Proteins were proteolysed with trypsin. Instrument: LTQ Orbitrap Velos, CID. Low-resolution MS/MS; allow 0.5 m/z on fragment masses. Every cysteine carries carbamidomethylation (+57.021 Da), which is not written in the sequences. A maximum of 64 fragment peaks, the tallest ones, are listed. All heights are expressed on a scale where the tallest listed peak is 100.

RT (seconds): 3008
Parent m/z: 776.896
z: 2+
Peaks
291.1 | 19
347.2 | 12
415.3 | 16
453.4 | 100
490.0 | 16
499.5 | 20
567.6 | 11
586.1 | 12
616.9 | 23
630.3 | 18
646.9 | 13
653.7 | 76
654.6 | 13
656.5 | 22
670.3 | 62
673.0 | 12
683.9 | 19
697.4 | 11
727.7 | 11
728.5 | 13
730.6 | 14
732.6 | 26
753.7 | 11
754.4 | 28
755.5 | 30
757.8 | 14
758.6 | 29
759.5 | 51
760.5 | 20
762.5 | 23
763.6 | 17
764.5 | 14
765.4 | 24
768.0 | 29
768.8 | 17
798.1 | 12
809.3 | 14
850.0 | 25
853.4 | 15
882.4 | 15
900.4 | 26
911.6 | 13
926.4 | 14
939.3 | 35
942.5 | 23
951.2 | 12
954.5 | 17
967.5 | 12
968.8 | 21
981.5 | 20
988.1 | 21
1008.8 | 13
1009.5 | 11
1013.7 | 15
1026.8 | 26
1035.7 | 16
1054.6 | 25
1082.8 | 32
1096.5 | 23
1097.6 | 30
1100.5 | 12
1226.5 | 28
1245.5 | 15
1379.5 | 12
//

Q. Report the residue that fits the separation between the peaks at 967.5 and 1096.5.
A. Spacing 129.0 -> glutamate (E), residue mass 129.0.

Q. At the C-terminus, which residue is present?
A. Arginine [R].

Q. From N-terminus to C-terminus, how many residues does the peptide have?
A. Residue count: 13.

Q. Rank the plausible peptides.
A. TLLEESVQSLYDR (prob. 0.99)

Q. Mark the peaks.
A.
y3 453.4
y5 653.7
y5 M+1 654.6
y11^2+ 670.3
precursor-18^2+ 768.0
b8 900.4
y8 967.5
b10-18 1082.8
y9 1096.5
b10 1100.5

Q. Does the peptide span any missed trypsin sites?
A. None were missed.